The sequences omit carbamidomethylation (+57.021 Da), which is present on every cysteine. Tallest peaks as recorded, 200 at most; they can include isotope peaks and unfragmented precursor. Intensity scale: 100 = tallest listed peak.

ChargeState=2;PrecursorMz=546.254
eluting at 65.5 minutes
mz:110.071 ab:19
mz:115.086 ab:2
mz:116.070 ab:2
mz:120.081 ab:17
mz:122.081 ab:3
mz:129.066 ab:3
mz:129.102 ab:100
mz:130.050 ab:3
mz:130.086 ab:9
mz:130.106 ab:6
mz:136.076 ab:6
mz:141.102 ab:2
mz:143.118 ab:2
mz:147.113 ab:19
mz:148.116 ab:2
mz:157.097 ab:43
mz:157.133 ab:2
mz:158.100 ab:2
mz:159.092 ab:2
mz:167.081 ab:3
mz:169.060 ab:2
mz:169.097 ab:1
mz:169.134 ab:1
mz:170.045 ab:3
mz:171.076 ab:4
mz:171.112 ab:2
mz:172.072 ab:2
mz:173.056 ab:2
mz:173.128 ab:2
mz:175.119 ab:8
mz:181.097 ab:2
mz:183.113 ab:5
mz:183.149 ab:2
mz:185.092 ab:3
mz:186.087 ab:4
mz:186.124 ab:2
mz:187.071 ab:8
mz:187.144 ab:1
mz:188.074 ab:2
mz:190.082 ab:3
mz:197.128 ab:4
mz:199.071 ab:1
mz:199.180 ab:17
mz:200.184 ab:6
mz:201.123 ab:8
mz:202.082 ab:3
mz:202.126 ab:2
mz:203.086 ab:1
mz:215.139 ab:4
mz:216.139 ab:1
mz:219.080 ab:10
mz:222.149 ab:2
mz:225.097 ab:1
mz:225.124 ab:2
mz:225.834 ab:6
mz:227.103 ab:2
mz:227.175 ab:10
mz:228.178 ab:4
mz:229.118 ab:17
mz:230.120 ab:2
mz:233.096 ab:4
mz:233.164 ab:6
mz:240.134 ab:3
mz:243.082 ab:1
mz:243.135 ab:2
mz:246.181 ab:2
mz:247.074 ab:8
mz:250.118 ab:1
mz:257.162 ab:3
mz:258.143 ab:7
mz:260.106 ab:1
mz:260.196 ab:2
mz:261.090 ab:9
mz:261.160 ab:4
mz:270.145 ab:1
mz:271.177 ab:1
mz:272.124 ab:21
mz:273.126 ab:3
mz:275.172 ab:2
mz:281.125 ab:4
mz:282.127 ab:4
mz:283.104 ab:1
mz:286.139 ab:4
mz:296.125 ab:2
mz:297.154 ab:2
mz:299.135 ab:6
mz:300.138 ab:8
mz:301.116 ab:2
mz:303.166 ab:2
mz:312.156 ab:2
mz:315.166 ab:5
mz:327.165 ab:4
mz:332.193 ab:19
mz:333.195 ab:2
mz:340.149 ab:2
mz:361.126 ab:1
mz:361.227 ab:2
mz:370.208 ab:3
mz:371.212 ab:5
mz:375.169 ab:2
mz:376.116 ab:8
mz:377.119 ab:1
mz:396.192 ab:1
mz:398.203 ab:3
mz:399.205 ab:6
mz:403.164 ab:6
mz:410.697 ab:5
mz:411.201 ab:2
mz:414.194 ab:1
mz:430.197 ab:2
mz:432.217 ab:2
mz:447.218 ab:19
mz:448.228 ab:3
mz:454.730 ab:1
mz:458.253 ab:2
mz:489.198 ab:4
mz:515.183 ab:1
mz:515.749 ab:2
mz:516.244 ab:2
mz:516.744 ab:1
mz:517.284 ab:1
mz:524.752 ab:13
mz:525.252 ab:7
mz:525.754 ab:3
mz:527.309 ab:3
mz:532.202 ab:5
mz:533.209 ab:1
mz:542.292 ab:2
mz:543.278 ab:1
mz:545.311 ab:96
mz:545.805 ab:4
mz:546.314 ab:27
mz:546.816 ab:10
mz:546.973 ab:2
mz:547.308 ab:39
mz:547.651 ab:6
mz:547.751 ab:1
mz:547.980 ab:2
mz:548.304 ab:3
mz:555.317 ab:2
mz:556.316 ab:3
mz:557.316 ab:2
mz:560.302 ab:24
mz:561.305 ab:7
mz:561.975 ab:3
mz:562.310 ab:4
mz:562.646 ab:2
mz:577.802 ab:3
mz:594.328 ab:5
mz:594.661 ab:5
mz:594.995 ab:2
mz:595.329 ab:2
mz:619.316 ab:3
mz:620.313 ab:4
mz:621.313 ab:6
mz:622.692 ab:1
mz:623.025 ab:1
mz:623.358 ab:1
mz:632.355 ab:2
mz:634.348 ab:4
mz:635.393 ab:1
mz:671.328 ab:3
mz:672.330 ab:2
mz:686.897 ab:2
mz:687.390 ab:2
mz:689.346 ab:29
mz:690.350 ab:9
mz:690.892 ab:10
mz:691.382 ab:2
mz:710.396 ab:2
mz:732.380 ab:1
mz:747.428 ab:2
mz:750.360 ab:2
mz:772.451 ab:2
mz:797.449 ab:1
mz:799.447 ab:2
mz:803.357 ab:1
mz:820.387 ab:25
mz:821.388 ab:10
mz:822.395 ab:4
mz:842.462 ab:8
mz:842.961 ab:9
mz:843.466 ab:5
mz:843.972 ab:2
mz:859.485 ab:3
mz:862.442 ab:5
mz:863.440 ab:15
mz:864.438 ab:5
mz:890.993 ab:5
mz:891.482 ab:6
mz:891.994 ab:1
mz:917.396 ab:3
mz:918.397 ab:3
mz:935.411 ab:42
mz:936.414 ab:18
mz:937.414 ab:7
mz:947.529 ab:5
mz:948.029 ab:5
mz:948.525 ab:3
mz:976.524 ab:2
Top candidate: (+43.01)-LDMEIDGQK 85%
Modifications: carbamylation on the N-terminus; Molecular formula: C44H74N12O18S; Share of listed intensity explained: 47%; Bond coverage: 8 of 8; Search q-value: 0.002; Source protein: SWI/SNF-related matrix-associated actin-dependent regulator of chromatin subfamily B member 1 (SMARCB1, Q12824); Residues: 191-199; Measured neutral mass: 1090.493 Da; Residues whose order the peaks leave open: none
Ion assignments:
129.102 a1
130.086 y1-NH3
130.106 a1 M+1
147.113 y1
148.116 y1 M+1
157.097 b1
158.100 b1 M+1
173.056 internal-DG
186.087 internal-GQ
201.123 internal-ID-CO
202.126 internal-ID-CO M+1
215.139 internal-EI-CO
216.139 internal-EI-CO M+1
219.080 internal-DM-CO
225.124 internal-EI-H2O
229.118 internal-ID
230.120 internal-ID M+1
233.096 internal-ME-CO
243.082 internal-ME-H2O
243.135 internal-EI
247.074 internal-DM
257.162 y2-H2O
258.143 y2-NH3
261.090 internal-ME
272.124 b2
273.126 b2 M+1
275.172 y2
286.139 internal-IDG
301.116 internal-DGQ
315.166 y3-NH3
332.193 y3
333.195 y3 M+1
375.169 a3
376.116 internal-DME
377.119 internal-DME M+1
403.164 b3
410.697 y7++
411.201 y7++ M+1
414.194 internal-IDGQ
430.197 y4-NH3
447.218 y4
489.198 internal-DMEI
532.202 b4
533.209 b4 M+1
542.292 y5-H2O
543.278 y5-NH3
560.302 y5
561.305 y5 M+1
562.310 y5 M+2
689.346 y6
690.350 y6 M+1
803.357 y7-NH3
820.387 y7
821.388 y7 M+1
822.395 y7 M+2
917.396 y8-H2O
918.397 y8-H2O M+1
935.411 y8
936.414 y8 M+1
937.414 y8 M+2

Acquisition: Sample from Homo sapiens. Recorded for this sample: strain: Expi293F; material: purified recombinant PBAF complex bound to acetylated nucleosome; treatment: DSS cross-linking with ADP-BeF3. The protease here was trypsin. Setup: Q Exactive, HCD.